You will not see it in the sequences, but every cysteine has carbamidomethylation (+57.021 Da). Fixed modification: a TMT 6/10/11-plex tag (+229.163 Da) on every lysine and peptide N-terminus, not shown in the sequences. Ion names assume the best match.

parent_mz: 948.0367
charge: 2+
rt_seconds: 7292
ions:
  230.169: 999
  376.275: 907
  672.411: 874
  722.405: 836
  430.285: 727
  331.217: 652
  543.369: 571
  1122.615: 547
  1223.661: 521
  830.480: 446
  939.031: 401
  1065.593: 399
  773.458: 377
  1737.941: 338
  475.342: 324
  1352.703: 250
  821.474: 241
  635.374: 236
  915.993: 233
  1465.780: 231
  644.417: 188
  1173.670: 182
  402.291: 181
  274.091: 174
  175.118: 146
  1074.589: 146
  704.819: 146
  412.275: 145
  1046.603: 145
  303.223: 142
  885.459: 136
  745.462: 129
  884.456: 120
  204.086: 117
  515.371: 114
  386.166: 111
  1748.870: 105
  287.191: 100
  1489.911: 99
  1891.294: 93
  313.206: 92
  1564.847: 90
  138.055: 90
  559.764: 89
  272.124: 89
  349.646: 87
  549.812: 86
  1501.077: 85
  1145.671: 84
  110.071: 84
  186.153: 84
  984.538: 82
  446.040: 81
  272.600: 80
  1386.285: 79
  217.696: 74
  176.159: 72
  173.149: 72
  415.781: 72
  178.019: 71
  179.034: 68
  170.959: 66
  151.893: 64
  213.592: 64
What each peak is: 230.169 -> tag ion; 303.223 -> a(1)+; 331.217 -> b(1)+; 376.275 -> y(1)+; 402.291 -> a(2)+; 412.275 -> b(2)-H2O+; 430.285 -> b(2)+; 475.342 -> y(2)+; 515.371 -> a(3)+; 543.369 -> b(3)+; 635.374 -> y(3)+; 644.417 -> a(4)+; 672.411 -> b(4)+; 722.405 -> y(4)+; 745.462 -> a(5)+; 773.458 -> b(5)+; 821.474 -> y(5)+; 830.480 -> b(6)+; 939.031 -> precursor-H2O++; 1065.593 -> y(7)+; 1122.615 -> y(8)+; 1145.671 -> a(9)+; 1173.670 -> b(9)+; 1223.661 -> y(9)+; 1352.703 -> y(10)+; 1465.780 -> y(11)+; 1564.847 -> y(12)+
First choice: TVLETGPFVSCVK
Conf.: confident
Mods: only the fixed ones; Precursor error: -2.7 ppm; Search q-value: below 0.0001; Protein: Serotransferrin (TF, A0ABI7XZV6); Residues: 48-60; Protein's organism: Felis catus; Measured neutral mass: 1894.059 Da

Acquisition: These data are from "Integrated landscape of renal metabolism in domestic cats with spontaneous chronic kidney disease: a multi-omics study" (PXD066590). Organism: Felis catus. Experimental condition: material: kidney cortex. Digestion: trypsin. Run on Orbitrap Fusion Lumos.